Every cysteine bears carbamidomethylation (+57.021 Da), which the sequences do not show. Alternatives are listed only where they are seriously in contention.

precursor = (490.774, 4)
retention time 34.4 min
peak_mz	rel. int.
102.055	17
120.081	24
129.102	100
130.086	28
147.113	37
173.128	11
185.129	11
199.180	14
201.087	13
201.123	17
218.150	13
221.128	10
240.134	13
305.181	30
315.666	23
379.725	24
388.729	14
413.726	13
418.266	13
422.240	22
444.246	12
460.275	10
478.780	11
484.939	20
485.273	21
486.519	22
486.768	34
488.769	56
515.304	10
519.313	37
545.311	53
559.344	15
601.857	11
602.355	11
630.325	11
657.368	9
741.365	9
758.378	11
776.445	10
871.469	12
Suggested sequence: [Gln->pyro-Glu]-QKKFDQLLAEEKTISAK [near certain]
Mods: cyclisation to pyroglutamate on the N-terminus
Elemental formula: C88H146N22O28
Share of listed intensity explained: 80%
Cleavages seen: 11 of 16
Protein match: Myosin-9 (MYH9, P35579)
Organism: Homo sapiens
Order not shown by the fragments: Q1-K2, K3-D5, A9-E10, E11-K12
Peaks accounted for:
y1-18	129.10
y9^2	488.77
y10^2	545.31
y5	519.31
y1	147.11
p-17^4 13C	486.77
y3	305.18
y1-17	130.09
y7-18^2	379.73
F immonium	120.08
b5^2	315.67
p-17^4	486.52
E immonium	102.06
y2-17	201.12
y7^2	388.73
b2	240.13
int AE	201.09
y4	418.27
y2	218.15
b7	871.47
y8-18^2	444.25
y11^2 13C	602.36
b5	630.33
b6	758.38
y11^2	601.86
int LA	185.13
y7	776.45
y12-17^2	657.37

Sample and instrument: Origin (species): Homo sapiens. Sample conditions: strain: HUVEC; material: endothelial cell lysate immunoprecipitate; genotype: p130Cas 15F mutant overexpression; treatment: VEGF; time: 10 min; extract: p130Cas IP; method: nanoLC-MS/MS Q Exactive, label-free DDA. Digestion of the proteins employed trypsin. Ions fragmented via HCD.